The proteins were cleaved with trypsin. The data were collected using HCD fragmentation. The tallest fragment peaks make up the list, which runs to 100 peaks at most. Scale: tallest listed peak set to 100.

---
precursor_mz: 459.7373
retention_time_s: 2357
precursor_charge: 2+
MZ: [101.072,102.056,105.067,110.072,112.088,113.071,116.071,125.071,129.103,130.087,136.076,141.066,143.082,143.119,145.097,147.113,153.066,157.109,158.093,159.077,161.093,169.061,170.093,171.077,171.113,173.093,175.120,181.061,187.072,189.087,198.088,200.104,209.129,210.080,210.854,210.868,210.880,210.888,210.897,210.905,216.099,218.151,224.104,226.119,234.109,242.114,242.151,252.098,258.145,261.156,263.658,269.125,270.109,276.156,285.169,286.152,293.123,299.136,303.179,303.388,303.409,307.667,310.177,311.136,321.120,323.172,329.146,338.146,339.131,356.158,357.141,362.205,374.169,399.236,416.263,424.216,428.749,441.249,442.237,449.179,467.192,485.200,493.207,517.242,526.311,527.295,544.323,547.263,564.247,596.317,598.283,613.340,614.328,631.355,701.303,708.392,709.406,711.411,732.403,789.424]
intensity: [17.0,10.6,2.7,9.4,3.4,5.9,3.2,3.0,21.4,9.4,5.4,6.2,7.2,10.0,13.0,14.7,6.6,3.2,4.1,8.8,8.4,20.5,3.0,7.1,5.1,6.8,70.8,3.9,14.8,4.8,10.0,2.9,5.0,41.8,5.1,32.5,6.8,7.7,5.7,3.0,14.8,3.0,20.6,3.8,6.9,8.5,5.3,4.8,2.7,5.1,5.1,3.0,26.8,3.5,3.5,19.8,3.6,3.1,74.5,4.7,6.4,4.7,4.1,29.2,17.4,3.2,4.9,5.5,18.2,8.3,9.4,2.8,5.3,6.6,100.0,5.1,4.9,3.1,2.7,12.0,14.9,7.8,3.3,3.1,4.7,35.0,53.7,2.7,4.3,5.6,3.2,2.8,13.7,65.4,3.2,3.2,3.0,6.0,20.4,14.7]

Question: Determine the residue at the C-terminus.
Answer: R, arginine.

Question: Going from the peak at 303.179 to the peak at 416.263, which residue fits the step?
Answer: Observed difference: 113.084. Matching residue: leucine or isoleucine (L/I). Residue mass: 113.084.

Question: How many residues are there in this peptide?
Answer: 8 residues in total.

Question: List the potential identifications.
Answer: EGTSQIQR, 99%

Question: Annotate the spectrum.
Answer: 416.263: y3, 303.179: y2, 175.120: y1, 631.355: y5, 544.323: y4, 527.295: y4-NH3, 270.109: b3-H2O, 169.061: b2-H2O, 732.403: y6, 286.152: y2-NH3, 101.072: immonium Q, 216.099: internal SQ, 187.072: b2, 789.424: y7, 614.328: y5-NH3, 102.056: a1, 198.088: internal SQ-H2O, 357.141: b4-H2O, 159.077: a2, 161.093: internal TS-CO, 485.200: b5-H2O, 171.077: internal TS-H2O, 399.236: y3-NH3, 374.169: internal GTSQ, 242.151: internal QI, 189.087: internal TS, 307.667: y5-NH3(2+), 526.311: y4-H2O, 158.093: y1-NH3, 285.169: y2-H2O, 112.088: immonium R-NH3, 157.109: y1-H2O, 598.283: b6-H2O, 613.340: y5-H2O

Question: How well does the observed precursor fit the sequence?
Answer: Calculation gives m/z 459.7356, hence an error of +3.7 ppm.

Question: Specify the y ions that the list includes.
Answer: y1, y2, y3, y4, y5, y6 and y7.